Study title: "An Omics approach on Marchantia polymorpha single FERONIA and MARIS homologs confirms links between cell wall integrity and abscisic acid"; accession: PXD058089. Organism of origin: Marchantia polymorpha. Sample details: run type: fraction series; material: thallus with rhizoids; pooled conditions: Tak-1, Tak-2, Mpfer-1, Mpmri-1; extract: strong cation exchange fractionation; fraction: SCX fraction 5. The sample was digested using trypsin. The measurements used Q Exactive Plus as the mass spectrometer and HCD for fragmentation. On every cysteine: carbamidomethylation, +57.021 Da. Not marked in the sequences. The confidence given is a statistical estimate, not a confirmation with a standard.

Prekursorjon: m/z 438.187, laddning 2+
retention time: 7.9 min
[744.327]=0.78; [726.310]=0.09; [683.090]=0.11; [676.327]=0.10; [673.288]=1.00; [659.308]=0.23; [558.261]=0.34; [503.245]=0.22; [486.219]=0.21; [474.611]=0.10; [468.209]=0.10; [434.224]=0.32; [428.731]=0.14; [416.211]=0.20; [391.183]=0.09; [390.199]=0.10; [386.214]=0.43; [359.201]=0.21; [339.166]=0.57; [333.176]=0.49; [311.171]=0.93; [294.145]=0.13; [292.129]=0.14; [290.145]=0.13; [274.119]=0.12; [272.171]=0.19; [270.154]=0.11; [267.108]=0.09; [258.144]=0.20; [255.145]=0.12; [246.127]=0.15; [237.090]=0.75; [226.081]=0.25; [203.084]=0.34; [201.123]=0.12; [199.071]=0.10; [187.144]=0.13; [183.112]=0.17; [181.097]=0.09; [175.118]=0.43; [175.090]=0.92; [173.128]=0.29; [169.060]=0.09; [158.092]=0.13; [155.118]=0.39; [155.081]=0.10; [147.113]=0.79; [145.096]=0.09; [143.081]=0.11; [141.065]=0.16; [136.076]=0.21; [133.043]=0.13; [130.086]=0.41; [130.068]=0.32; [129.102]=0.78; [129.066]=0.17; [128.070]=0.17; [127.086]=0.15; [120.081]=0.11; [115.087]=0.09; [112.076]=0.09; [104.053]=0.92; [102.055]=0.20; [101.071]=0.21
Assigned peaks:
175.118,y(1) +R
272.171,y(2) +P
386.214,y(4) +GG
558.261,y(6) +GD
673.288,y(7) +D
744.327,y(8) +A
203.084,b(2) +MA
158.092,y(1)-NH3
255.145,y(2)-NH3
726.310,y(8)-H2O
175.090,a(2)
104.053,imm(M)
Putative peptide: MADGDGGPR
ID confidence: 99%
Mods: none
Intensity explained: 32%
Residues the ladder does not order: G4-D5